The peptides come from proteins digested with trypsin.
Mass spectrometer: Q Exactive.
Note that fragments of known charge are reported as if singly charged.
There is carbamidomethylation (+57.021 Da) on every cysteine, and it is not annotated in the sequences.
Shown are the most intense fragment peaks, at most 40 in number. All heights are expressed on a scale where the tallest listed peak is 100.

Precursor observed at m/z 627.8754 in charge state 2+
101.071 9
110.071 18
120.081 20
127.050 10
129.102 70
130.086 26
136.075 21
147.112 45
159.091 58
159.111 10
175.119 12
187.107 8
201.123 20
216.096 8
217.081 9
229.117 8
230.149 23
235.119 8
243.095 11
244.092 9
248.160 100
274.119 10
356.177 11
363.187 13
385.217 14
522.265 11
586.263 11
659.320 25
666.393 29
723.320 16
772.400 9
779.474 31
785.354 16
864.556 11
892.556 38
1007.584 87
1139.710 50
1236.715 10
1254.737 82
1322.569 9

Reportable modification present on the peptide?
No, none.

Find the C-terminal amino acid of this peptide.
Lysine, i.e. K.

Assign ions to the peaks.
y1-H2O+ 129.102; y1-NH3+ 130.086; y1+ 147.112; a2+ 201.123; internal-DT 217.081; b2+ 229.117; y2-H2O+ 230.149; y2+ 248.160; y3+ 363.187; b3+ 385.217; b6+ 666.393; b7+ 779.474; b8+ 892.556; b9+ 1007.584; y10+ 1139.710; p+ 1254.737

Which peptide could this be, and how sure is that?
1. DLRPAIILDTK [confident]

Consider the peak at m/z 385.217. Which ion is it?
The peak at m/z 385.217 is assigned to b3+, which represents the first 3 residues (DLR), charge 1+.

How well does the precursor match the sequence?
The expected m/z is 627.8744, making the error +1.5 ppm.